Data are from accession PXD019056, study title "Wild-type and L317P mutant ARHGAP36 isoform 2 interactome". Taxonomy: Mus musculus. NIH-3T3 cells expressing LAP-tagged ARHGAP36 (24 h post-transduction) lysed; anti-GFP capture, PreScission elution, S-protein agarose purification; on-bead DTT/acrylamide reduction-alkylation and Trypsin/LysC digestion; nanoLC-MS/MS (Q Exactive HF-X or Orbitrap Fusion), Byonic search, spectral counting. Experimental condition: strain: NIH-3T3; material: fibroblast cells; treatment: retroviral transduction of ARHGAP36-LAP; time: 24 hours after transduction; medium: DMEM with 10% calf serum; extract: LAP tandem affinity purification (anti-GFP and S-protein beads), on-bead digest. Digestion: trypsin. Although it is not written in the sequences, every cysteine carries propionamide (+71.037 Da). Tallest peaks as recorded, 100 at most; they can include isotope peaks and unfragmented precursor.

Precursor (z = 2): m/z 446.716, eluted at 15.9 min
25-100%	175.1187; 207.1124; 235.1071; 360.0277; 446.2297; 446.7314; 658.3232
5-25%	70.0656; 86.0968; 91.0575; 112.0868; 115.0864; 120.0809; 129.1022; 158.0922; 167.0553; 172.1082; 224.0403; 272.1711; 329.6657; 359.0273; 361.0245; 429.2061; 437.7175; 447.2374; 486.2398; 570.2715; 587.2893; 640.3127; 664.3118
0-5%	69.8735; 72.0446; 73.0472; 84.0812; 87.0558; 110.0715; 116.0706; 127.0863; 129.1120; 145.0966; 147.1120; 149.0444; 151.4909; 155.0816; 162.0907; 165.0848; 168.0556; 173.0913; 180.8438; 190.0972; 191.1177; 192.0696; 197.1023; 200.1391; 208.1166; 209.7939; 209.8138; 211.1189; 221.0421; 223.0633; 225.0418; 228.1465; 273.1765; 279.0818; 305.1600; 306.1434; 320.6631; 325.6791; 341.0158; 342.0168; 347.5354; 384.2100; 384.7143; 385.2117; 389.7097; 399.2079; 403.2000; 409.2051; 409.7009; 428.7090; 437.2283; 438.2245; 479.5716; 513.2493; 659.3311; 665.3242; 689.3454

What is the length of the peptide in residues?
8 residues in total.

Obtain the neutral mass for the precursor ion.
Applying (m/z − 1.00728) × 2 yields 891.417 Da.

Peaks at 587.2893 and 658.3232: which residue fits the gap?
A residue mass of 71.0371, that of alanine (A), matches the observed gap of 71.0339.

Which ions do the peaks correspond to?
175.1187 y1 +R, 399.2079 y3 +SH, 486.2398 y4 +S, 587.2893 y5 +T, 658.3232 y6 +A, 329.6657 y6 2+, 403.2000 y7 2+ +F, 235.1071 b2 +SF, 306.1434 b3 +A, 158.0922 y1-NH3, 640.3127 y6-H2O, 320.6631 y6-H2O 2+, 207.1124 a2, 145.0966 AT-CO internal, 155.0816 AT-H2O internal, 173.0913 AT internal, 110.0715 Imm-H, 112.0868 Imm-R-NH3, 120.0809 Imm-F, 129.1120 Imm-R, 208.1166 a2 M+1, 659.3311 y6 M+1

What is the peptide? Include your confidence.
SFATSSHR (high)

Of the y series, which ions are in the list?
y1, y3, y4, y5, y6 and y7.

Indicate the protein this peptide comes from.
Bcl-2-associated transcription factor 1 (Bclaf1, Q8K019), residues 420 to 427.

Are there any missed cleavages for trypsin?
There are none.

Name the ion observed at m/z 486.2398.
At m/z 486.2398 the ion is y4, which denotes the last 4 residues (SSHR), charge 1+.